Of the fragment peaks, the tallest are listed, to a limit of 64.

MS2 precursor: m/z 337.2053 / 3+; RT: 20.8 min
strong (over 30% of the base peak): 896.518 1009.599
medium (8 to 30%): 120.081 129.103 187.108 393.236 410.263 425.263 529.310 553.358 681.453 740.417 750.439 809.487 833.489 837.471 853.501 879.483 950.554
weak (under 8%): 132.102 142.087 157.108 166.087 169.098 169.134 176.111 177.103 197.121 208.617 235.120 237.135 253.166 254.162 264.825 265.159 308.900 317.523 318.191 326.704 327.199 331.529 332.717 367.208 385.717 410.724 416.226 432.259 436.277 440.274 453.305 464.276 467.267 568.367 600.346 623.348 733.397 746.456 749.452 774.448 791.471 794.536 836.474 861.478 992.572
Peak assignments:
132.10	y1
197.12	b3-NH3²⁺
237.14	b2-NH3
254.16	b2
265.16	y5²⁺
331.53	prec-NH3³⁺
393.24	b3-NH3
410.26	b3
464.28	b4-NH3
529.31	y5
600.35	y6
774.45	b7-NH3
791.47	b7
836.47	y8-NH3
853.50	y8
861.48	b8-NH3
1009.60	prec
Best candidate: RPRARPGSL (60%) / RPRAPRGSL (35%)

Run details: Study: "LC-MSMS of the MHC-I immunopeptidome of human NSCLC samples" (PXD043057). The sample derives from Homo sapiens. Experimental condition: material: lung tumor tissue; clinical group: non-small cell lung carcinoma; extract: MHC class I immunoprecipitation (W6/32), eluted peptides. The peptides went into the measurement without being digested by a protease. Spectrometer: orbitrap.